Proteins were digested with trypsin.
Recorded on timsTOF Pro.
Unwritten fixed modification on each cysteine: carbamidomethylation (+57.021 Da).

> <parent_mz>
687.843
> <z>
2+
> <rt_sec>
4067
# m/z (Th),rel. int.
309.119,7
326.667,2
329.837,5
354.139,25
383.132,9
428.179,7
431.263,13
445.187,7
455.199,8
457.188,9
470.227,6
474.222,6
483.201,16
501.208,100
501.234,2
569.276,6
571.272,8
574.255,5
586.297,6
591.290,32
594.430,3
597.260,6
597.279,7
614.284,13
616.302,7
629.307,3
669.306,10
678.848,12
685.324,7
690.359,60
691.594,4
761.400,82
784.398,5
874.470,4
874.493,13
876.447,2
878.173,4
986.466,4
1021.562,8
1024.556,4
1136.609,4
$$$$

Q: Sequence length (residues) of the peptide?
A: Residues: 13.

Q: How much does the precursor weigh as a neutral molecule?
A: In daltons, 1373.671, from (m/z − 1.00728) × 2.

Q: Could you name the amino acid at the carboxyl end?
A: It is lysine (K).

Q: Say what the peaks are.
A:
mz,ion
501.208,b5
761.400,y7
690.359,y6
591.290,y5
354.139,b4
483.201,b5-H2O
614.284,b6
874.493,y8
431.263,y4
678.848,precursor-H2O(2+)
1021.562,y9
685.324,b7
445.187,int. VCGQ
586.297,a6
597.260,b6-NH3
574.255,y5-NH3
784.398,b8

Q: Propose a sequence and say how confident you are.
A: [Gln->pyro-Glu]-QGANFLAVCGQVK [99%]